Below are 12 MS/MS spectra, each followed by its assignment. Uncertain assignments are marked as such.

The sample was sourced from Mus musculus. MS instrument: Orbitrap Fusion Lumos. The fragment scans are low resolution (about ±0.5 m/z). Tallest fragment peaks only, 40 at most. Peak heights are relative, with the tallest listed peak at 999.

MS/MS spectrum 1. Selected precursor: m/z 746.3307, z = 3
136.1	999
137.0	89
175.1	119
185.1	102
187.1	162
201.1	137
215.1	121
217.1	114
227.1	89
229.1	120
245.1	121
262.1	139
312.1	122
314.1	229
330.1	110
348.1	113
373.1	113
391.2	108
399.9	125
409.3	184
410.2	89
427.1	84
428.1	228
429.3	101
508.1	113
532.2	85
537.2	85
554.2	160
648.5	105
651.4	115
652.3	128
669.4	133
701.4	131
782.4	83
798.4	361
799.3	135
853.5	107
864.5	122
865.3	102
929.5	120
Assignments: 136.1 [Y immonium] | 215.1 [a2] | 245.1 [y2-NH3] | 262.1 [y2] | 391.2 [y3] | 399.9 [y6^2] | 537.2 [y4-NH3] | 554.2 [y4] | 669.4 [b8-H3PO4] | 701.4 [y5] | 782.4 [b9-H3PO4] | 798.4 [y6] | 799.3 [y6 M+1] | 929.5 [y7]
Proposed sequence: LEGAGS[Phospho]ATIAEVEMPFYEDK
Assignment confidence: tentative
Other contenders: LEGAGSAT[Phospho]IAEVEMPFYEDK - tentative
Protein match: Microtubule-associated protein 2 (Map2, P20357); Position in protein: 545-564; Organism: Mus musculus

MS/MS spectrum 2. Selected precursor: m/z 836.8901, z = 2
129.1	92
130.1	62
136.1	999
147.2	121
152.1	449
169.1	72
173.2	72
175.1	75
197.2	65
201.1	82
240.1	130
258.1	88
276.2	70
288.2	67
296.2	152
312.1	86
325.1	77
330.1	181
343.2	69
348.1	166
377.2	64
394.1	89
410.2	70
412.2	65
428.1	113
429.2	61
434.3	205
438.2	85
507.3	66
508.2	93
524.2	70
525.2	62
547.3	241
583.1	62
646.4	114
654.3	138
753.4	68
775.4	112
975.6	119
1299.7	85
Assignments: 129.1 [y1-H2O] | 147.2 [y1] | 197.2 [a2] | 240.1 [b3-H3PO4] | 258.1 [y2-H2O] | 276.2 [y2] | 377.2 [y3] | 434.3 [y4] | 547.3 [y5] | 646.4 [y6] | 775.4 [y7] | 975.6 [y9] | 1299.7 [b14-H3PO4]
Proposed sequence: GS[Phospho]ISSGESIEVLGTEK
Assignment confidence: tentative
Other contenders: GSISS[Phospho]GESIEVLGTEK - speculative; GSIS[Phospho]SGESIEVLGTEK - speculative; GSISSGES[Phospho]IEVLGTEK - speculative
Protein match: Guanine nucleotide exchange protein SMCR8 (Smcr8, Q3UMB5); Position in protein: 463-478; Organism: Mus musculus

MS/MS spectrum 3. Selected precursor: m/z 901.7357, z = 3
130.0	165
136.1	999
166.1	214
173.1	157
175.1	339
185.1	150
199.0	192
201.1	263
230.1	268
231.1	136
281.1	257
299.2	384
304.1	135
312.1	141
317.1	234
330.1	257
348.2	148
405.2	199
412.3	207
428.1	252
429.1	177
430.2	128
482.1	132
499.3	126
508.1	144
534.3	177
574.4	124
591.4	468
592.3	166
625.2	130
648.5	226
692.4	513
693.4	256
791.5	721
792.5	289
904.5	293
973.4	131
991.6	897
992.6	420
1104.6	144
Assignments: 175.1 [y1] | 230.1 [b2] | 299.2 [b3-H2O] | 304.1 [y2] | 317.1 [b3] | 405.2 [y3] | 412.3 [b4-H2O] | 499.3 [b5-H2O] | 534.3 [y4] | 574.4 [y5-NH3] | 591.4 [y5] | 592.3 [y5 M+1] | 692.4 [y6] | 693.4 [y6 M+1] | 791.5 [y7] | 792.5 [y7 M+1] | 904.5 [y8] | 991.6 [y9] | 992.6 [y9 M+1] | 1104.6 [y10]
Proposed sequence: DNSISPES[Phospho]DVDTASTISLVTGETER
Assignment confidence: speculative
Other contenders: DNSISPESDVDTAS[Phospho]TISLVTGETER - speculative; DNSISPESDVDT[Phospho]ASTISLVTGETER - speculative; DNSISPESDVDTAST[Phospho]ISLVTGETER - speculative
Protein match: Centrosomal protein of 170 kDa (Cep170, Q6A065); Position in protein: 918-942; Organism: Mus musculus

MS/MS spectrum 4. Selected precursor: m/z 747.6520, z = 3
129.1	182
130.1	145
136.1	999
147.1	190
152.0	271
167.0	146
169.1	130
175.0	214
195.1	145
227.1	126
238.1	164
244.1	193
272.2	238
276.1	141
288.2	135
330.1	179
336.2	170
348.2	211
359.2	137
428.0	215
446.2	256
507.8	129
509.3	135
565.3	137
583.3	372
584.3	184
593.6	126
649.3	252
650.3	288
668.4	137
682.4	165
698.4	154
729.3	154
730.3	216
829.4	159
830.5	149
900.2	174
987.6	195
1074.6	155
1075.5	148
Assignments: 175.0 [y1] | 238.1 [b3-H3PO4] | 272.2 [y2] | 336.2 [b3] | 359.2 [y3] | 446.2 [y4] | 565.3 [y5-H2O] | 583.3 [y5] | 682.4 [y6] | 829.4 [y7] | 987.6 [y9] | 1074.6 [y10]
Proposed sequence: GPT[Phospho]PS[Phospho]PVNEQSSAFVHSSPR
Assignment confidence: good
Other contenders: GPT[Phospho]PSPVNEQS[Phospho]SAFVHSSPR - speculative
Mass error: +1.8 ppm; Protein match: Junctional cadherin 5-associated protein (Jcad, Q5DTX6); Position in protein: 482-501; Organism: Mus musculus; Stretches of unproven order: G1-T3, P4-Q10, S12-A13

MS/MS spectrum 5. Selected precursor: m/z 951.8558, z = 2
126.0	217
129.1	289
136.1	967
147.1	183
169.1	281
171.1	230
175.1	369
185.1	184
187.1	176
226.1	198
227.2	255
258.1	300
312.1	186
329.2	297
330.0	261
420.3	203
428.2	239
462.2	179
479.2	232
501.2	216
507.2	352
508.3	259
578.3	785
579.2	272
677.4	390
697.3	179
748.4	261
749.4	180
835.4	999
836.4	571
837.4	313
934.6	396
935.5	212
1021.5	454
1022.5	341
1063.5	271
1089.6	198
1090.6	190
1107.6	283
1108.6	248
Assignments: no assignments
Proposed sequence: unassigned

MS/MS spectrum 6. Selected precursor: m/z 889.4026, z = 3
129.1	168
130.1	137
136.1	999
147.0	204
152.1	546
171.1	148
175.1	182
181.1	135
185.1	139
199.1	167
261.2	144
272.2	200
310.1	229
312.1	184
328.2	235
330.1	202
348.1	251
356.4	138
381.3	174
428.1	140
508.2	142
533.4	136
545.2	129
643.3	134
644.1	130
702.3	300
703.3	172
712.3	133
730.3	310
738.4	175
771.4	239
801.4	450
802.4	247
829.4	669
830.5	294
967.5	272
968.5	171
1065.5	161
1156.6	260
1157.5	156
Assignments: no assignments
Proposed sequence: unknown

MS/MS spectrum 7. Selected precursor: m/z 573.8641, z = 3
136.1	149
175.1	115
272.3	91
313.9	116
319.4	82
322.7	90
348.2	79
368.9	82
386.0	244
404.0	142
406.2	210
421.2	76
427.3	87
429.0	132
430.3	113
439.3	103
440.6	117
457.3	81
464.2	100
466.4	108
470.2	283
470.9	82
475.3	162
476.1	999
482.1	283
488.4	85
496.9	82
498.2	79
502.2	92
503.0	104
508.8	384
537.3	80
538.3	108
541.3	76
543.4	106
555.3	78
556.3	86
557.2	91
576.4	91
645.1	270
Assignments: 175.1 [y1] | 272.3 [y5^2] | 319.4 [y3 or y9^3] | 406.2 [y4] | 541.3 [precursor-H3PO4^3] | 543.4 [y5] | 645.1 [y11^2]
Proposed sequence: HHRS[Phospho]S[Phospho]S[Phospho]GSTHSGSR
Assignment confidence: speculative
Other contenders: HHRS[Phospho]S[Phospho]SGS[Phospho]THSGSR - speculative; HHRSS[Phospho]S[Phospho]GS[Phospho]THSGSR - speculative; HHRS[Phospho]SS[Phospho]GS[Phospho]THSGSR - speculative

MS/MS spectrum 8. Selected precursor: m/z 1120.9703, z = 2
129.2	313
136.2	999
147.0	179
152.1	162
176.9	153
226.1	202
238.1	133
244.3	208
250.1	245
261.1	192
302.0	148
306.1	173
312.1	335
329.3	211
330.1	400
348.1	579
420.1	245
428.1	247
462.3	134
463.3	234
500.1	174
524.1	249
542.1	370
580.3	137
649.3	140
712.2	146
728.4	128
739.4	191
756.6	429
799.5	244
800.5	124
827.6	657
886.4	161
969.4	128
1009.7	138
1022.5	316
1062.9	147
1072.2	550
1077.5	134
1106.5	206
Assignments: no assignments
Proposed sequence: not identified

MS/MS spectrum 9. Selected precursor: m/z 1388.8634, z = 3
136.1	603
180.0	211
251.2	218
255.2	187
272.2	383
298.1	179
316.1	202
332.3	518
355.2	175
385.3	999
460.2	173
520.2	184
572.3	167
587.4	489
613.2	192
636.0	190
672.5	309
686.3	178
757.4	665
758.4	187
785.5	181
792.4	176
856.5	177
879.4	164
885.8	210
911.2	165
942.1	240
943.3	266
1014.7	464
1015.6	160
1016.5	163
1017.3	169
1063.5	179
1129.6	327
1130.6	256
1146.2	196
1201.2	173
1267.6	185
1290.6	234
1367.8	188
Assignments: no assignments
Proposed sequence: no peptide assigned

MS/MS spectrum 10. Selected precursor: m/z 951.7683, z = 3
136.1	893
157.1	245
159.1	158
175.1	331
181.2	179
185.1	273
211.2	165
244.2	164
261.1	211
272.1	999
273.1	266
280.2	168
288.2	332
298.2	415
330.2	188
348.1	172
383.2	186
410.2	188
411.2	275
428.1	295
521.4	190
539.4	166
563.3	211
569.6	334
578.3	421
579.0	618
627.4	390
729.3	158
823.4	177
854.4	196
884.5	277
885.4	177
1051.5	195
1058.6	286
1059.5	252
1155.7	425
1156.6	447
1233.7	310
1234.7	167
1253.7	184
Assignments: no assignments
Proposed sequence: not identified

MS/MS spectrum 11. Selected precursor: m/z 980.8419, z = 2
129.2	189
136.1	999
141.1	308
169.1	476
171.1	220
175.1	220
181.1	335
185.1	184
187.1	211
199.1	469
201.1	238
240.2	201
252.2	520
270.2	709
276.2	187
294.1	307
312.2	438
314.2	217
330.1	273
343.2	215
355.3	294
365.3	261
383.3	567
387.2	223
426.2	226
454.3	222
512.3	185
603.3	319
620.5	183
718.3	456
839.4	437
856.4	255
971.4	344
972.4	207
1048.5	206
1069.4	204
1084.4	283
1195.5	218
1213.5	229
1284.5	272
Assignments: no assignments
Proposed sequence: unassigned

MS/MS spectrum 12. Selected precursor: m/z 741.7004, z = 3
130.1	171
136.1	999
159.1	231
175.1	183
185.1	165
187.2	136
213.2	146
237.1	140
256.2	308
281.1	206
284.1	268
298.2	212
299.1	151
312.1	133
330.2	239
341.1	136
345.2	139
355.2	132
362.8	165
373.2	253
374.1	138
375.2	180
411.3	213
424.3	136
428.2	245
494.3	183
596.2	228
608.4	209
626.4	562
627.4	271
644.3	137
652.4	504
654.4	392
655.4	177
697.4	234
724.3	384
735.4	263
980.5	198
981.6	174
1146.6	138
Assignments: 159.1 [W immonium] | 175.1 [y1] | 187.2 [y3^2] | 298.2 [b3] | 355.2 [y3-H2O] | 362.8 [y6^2] | 373.2 [y3] | 411.3 [b4] | 626.4 [y6-H3PO4] | 652.4 [b7] | 697.4 [y7-H3PO4] | 724.3 [y6] | 980.5 [y9-H3PO4]
Proposed sequence: TPVLPSGPPIADPWAPSS[Phospho]PTR
Assignment confidence: fair
Other contenders: TPVLPSGPPIADPWAPS[Phospho]SPTR - speculative
Protein match: Epsin-3 (Epn3, Q91W69); Position in protein: 370-390; Organism: Mus musculus